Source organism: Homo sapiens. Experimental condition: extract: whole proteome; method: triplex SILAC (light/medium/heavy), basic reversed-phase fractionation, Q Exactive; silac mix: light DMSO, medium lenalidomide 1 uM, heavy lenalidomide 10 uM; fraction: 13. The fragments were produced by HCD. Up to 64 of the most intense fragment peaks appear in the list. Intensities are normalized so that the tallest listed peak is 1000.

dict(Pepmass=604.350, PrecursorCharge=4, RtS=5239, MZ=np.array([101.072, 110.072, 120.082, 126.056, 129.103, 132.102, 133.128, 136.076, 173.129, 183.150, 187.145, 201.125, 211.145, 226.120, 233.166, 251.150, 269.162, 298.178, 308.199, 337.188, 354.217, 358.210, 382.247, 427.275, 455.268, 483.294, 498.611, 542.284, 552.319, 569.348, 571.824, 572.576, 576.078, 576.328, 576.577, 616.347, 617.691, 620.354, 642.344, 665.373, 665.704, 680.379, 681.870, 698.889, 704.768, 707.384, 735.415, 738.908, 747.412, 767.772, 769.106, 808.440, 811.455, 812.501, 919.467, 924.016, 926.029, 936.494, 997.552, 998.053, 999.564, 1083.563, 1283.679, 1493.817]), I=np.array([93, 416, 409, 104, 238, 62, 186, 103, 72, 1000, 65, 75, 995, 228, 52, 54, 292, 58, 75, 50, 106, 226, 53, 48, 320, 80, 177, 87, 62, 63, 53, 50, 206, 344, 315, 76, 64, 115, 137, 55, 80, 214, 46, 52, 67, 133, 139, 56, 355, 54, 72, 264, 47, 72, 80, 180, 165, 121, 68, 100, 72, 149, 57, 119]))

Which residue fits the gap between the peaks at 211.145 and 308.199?
The spacing of 97.054 matches proline (P), whose residue mass is 97.053.

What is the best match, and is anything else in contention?
IPPLFPQKPLSLFQTSHTLHL [99%]

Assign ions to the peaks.
ion	m/z
imm. Q	101.072
imm. H	110.072
imm. F	120.082
y1	132.102
int. LS-CO	173.129
a2	183.150
int. LS	201.125
b2	211.145
int. PQ	226.120
y2-H2O	251.150
y2	269.162
int. PLS	298.178
b3	308.199
int. PQK	354.217
y3	382.247
int. PPLF	455.268
y4	483.294
y13+++	498.611
y9++	542.284
int. PPLFP	552.319
y20++++	576.078
y20++++ isotope	576.328
y20++++ 2nd isotope	576.577
y16+++	616.347
y5	620.354
y11++	642.344
y17+++	665.373
y17+++ isotope	665.704
int. PPLFPQ	680.379
y12++	698.889
y6	707.384
y19+++	735.415
y13++	747.412
y20+++	767.772
y7	808.440
y14++	811.455
y8-NH3	919.467
y16++	924.016
y8	936.494
y17++	997.552
y17++ isotope	998.053
y9	1083.563
y11	1283.679
y13	1493.817